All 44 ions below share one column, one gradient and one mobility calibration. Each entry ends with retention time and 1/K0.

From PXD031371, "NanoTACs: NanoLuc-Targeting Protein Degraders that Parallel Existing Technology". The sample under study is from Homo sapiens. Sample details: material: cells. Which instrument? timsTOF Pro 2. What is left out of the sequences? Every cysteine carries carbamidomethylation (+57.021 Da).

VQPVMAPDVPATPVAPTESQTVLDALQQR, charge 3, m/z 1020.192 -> 1/K0 1.090, RT 101.6 min
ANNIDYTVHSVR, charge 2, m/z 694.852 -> 1/K0 0.973, RT 44.3 min
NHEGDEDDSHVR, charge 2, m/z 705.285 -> 1/K0 0.928, RT 11.1 min
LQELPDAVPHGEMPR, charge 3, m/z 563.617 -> 1/K0 0.875, RT 67.0 min
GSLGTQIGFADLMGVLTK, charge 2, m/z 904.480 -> 1/K0 1.103, RT 110.6 min
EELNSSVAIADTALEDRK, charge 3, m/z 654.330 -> 1/K0 0.919, RT 72.3 min
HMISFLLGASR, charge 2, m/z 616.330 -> 1/K0 0.901, RT 80.2 min
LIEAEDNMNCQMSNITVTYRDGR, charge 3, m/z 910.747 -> 1/K0 0.958, RT 78.8 min
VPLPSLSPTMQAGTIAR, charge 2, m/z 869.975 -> 1/K0 1.071, RT 87.4 min
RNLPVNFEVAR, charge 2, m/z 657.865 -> 1/K0 0.914, RT 60.1 min
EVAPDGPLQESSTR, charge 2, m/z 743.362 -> 1/K0 0.948, RT 49.0 min
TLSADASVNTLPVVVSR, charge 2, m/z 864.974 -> 1/K0 1.048, RT 82.5 min
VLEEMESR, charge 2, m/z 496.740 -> 1/K0 0.804, RT 41.8 min
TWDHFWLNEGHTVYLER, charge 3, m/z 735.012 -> 1/K0 0.920, RT 89.9 min
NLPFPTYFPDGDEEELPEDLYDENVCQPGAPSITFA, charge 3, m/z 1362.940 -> 1/K0 1.151, RT 116.3 min
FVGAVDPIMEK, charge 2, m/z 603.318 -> 1/K0 0.893, RT 71.8 min
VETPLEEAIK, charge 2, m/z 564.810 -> 1/K0 0.866, RT 67.1 min
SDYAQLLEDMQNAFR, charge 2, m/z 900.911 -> 1/K0 1.061, RT 109.2 min
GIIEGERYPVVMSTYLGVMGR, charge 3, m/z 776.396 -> 1/K0 1.008, RT 99.1 min
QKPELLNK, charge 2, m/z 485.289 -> 1/K0 0.795, RT 14.6 min
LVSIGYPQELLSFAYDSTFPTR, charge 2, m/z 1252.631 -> 1/K0 1.283, RT 114.2 min
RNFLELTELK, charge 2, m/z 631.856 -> 1/K0 0.920, RT 77.3 min
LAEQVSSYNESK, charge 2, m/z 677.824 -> 1/K0 0.951, RT 41.3 min
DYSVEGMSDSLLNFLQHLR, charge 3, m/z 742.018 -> 1/K0 0.945, RT 117.3 min
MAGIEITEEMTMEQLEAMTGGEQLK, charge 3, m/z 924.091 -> 1/K0 1.059, RT 111.5 min
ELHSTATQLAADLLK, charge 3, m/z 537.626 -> 1/K0 0.824, RT 86.9 min
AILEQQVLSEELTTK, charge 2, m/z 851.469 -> 1/K0 1.065, RT 87.8 min
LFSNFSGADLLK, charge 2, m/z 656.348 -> 1/K0 0.943, RT 92.2 min
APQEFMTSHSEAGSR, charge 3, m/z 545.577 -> 1/K0 0.784, RT 39.9 min
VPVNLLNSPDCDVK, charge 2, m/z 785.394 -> 1/K0 0.999, RT 71.4 min
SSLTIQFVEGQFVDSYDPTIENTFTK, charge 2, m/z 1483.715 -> 1/K0 1.375, RT 109.5 min
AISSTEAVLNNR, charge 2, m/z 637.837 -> 1/K0 0.920, RT 49.4 min
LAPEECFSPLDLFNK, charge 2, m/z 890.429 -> 1/K0 1.075, RT 104.0 min
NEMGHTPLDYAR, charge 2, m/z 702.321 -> 1/K0 0.973, RT 52.4 min
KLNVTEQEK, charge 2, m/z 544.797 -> 1/K0 0.820, RT 12.2 min
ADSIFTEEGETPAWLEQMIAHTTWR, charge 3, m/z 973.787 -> 1/K0 1.109, RT 112.5 min
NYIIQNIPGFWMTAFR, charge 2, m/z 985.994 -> 1/K0 1.110, RT 113.3 min
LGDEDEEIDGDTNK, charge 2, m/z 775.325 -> 1/K0 0.968, RT 46.0 min
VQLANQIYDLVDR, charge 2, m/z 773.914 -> 1/K0 1.015, RT 95.2 min
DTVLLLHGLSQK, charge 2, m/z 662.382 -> 1/K0 0.954, RT 72.5 min
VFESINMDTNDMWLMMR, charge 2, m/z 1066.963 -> 1/K0 1.152, RT 108.1 min
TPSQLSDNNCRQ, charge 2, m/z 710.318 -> 1/K0 0.929, RT 17.1 min
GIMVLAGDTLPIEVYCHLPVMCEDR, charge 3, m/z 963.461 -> 1/K0 0.995, RT 109.4 min
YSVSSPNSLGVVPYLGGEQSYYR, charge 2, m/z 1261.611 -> 1/K0 1.247, RT 95.9 min